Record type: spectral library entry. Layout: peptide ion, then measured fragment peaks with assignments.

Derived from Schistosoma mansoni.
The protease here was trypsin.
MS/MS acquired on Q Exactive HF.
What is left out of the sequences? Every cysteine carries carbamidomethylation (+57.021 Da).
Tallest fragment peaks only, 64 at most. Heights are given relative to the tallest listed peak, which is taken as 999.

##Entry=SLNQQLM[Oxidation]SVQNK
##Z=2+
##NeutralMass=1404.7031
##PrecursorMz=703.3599
101.071: 91 "imm Q"
110.071: 97
128.117: 36
129.102: 276 "y(1)-H2O"
130.086: 85 "y(1)-NH3"
132.076: 164
136.075: 41
147.112: 199 "y(1)"
173.128: 999 "a(2)"
175.118: 139
197.128: 45
199.520: 43
199.531: 218
201.123: 300 "b(2)"
225.097: 42
226.081: 186
226.118: 78
228.134: 54 "internal-LN"
239.113: 60
243.108: 282 "internal-NQ"
244.129: 72 "y(2)-NH3"
246.091: 51
261.154: 296 "y(2)"
303.364: 47
310.264: 38
315.166: 106 "b(3)"
332.192: 78
337.113: 54
353.185: 65
359.174: 293
371.168: 79 "internal-NQQ"
371.203: 240 "y(3)-H2O"
372.187: 271 "y(3)-NH3"
382.184: 57
389.213: 267 "y(3)"
404.376: 39
419.404: 44
422.203: 40
443.223: 40 "b(4)"
467.223: 76
488.285: 85 "y(4)"
519.219: 74
520.847: 57
532.767: 49
537.229: 54
573.137: 49
575.316: 341 "y(5)"
619.314: 52
658.352: 218 "y(6)-CH4SO"
686.365: 337
710.235: 59
722.349: 601 "y(6)"
771.437: 404 "y(7)-CH4SO"
815.566: 54
826.646: 61
835.433: 733 "y(7)"
882.466: 89
899.492: 93 "y(8)-CH4SO"
946.462: 129 "y(8)-NH3"
963.490: 414 "y(8)"
1100.505: 66
1141.593: 87 "y(10)-CH4SO"
1201.631: 105
1424.392: 77
Confidence: 99%

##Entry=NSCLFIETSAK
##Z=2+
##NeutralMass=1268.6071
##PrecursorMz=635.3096
88.039: 106
101.071: 70
102.055: 46 "imm E"
110.071: 71
112.598: 44
120.081: 245 "imm F"
129.102: 383 "y(1)-H2O"
130.086: 164 "y(1)-NH3"
133.042: 312 "imm C(cam)"
136.075: 129
147.113: 249 "y(1)"
157.061: 101
173.128: 38
174.087: 121 "a(2)"
175.119: 55
185.164: 190
187.144: 155
199.196: 167
202.082: 127 "b(2)"
213.159: 52
215.139: 79
218.149: 64 "y(2)"
226.118: 65
233.165: 57 "internal-LF-CO"
234.144: 57
240.134: 41
246.127: 213 "internal-CL-CO"
248.069: 61 "internal-SC"
253.093: 71
261.158: 52 "internal-LF"
271.103: 77
272.171: 55
274.121: 75 "internal-CL"
305.182: 185 "y(3)"
321.177: 37
344.101: 88 "b(3)-H2O"
345.086: 47 "b(3)-NH3"
352.160: 38
362.111: 258 "b(3)"
370.171: 160
393.093: 37
398.936: 109
398.966: 85
406.230: 270 "y(4)"
421.191: 74 "internal-CLF"
486.143: 50
513.428: 37
517.266: 50 "y(5)-H2O"
535.274: 304 "y(5)"
571.355: 49
594.311: 63
614.351: 60
648.357: 282 "y(6)"
794.432: 55
795.422: 999 "y(7)"
829.396: 315
902.650: 56
908.508: 438 "y(8)"
944.419: 321
994.496: 64
1057.504: 114
1068.539: 248 "y(9)"
1104.591: 229
1141.967: 75
Confidence: 99%

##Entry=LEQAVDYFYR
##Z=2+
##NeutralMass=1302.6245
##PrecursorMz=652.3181
143.117: 458
147.112: 84
169.133: 68
171.112: 255
173.128: 40
175.118: 157 "y(1)"
197.128: 106
211.144: 54
215.138: 215 "a(2)"
226.154: 76
231.097: 97
243.133: 119 "b(2)"
244.165: 358
267.107: 113
310.211: 82
311.135: 41
321.156: 42 "y(2)-NH3"
325.186: 354
341.183: 89
345.166: 63
356.145: 105
358.207: 160
371.192: 63 "b(3)"
396.224: 206
424.146: 90
465.208: 180
475.193: 66
485.251: 51 "y(3)"
493.203: 419
556.270: 44
568.344: 999
573.349: 47
590.257: 77
632.318: 46
639.381: 629
648.311: 430 "y(4)"
661.328: 311
689.324: 261
724.424: 54
732.389: 54
763.337: 473 "y(5)"
768.426: 346
772.446: 156
774.412: 46
802.408: 400
859.477: 407
862.406: 338 "y(6)"
869.469: 533
887.502: 42
915.491: 168
933.441: 520 "y(7)"
970.505: 46
972.515: 99
982.556: 246
988.514: 297
998.529: 155
1043.498: 53 "y(8)-H2O"
1044.478: 141 "y(8)-NH3"
1061.500: 318 "y(8)"
1095.639: 194
1145.581: 88
1216.616: 251
1274.751: 44
1291.756: 656
Confidence: 99%

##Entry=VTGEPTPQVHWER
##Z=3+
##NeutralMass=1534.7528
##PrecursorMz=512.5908
110.071: 53 "imm H"
111.092: 16
115.087: 26
120.081: 74
127.086: 22
129.102: 81
130.086: 16
136.076: 96
138.091: 22
147.112: 18
155.118: 28
159.076: 89 "internal-TG"
170.555: 13
171.113: 122 "internal-PT-CO"
173.128: 190 "a(2)"
175.119: 104 "y(1)"
181.097: 24 "internal-PT-H2O"
183.112: 34 "b(2)-H2O"
185.092: 14
187.071: 48 "internal-GE"
198.005: 83
199.071: 13
199.108: 140 "internal-PT"
199.180: 17
201.123: 135 "b(2)"
212.103: 12
224.446: 12
226.118: 121 "internal-PQ"
240.134: 86 "b(3)-H2O"
255.206: 144
260.124: 13
261.155: 22
281.346: 12
288.203: 23
304.161: 15 "y(2)"
306.593: 12
315.176: 17
325.187: 55 "internal-PQV"
359.195: 15
392.889: 13
403.124: 20
403.152: 35
430.169: 12
430.202: 14
490.241: 72 "y(3)"
531.761: 16
609.339: 18
610.274: 22 "y(4)-NH3"
627.298: 254 "y(4)"
657.373: 26
677.023: 19
692.303: 20
726.367: 280 "y(5)"
777.369: 34 "internal-PQVHWE"
795.407: 21
854.424: 166 "y(6)"
925.594: 24
951.477: 999 "y(7)"
954.407: 21
999.161: 21
1026.154: 23
1149.577: 185 "y(9)"
1228.865: 25
1297.525: 27
Confidence: 99%

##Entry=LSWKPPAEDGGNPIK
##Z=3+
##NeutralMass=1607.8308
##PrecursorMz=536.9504
112.601: 40
120.081: 408
129.102: 954 "y(1)-H2O"
130.086: 105 "y(1)-NH3"
136.075: 204
147.112: 211 "y(1)"
155.117: 57
159.091: 261 "imm W"
170.059: 82
171.112: 42
173.055: 33 "internal-DG"
173.128: 354 "a(2)"
175.119: 159
183.149: 73
186.124: 32
187.086: 31
201.123: 208 "b(2)"
203.121: 53
207.112: 52
229.118: 34
233.164: 36
246.123: 45 "internal-SW-CO"
260.196: 33 "y(2)"
272.124: 77
272.171: 37
274.119: 73 "internal-SW"
288.203: 142
298.155: 66
299.061: 67
315.181: 44 "internal-WK"
336.685: 36
357.212: 36
357.249: 198 "y(3)"
394.206: 44
428.329: 35
446.912: 37
472.240: 43
514.295: 84
547.776: 80 "y(11) 2+"
579.755: 50
585.335: 172 "y(6)"
591.309: 84
599.114: 87
627.381: 57
650.397: 109
670.296: 55
685.539: 43
690.380: 82
700.360: 63 "y(7)"
726.430: 75
738.303: 197
791.454: 62
813.365: 70
900.442: 77 "y(9)"
946.411: 49
979.490: 58 "y(10)-H2O"
997.494: 343 "y(10)"
1076.547: 65
1094.542: 999 "y(11)"
1102.918: 52
1308.069: 61
1496.706: 70
1558.064: 65
1574.495: 202
Confidence: 99%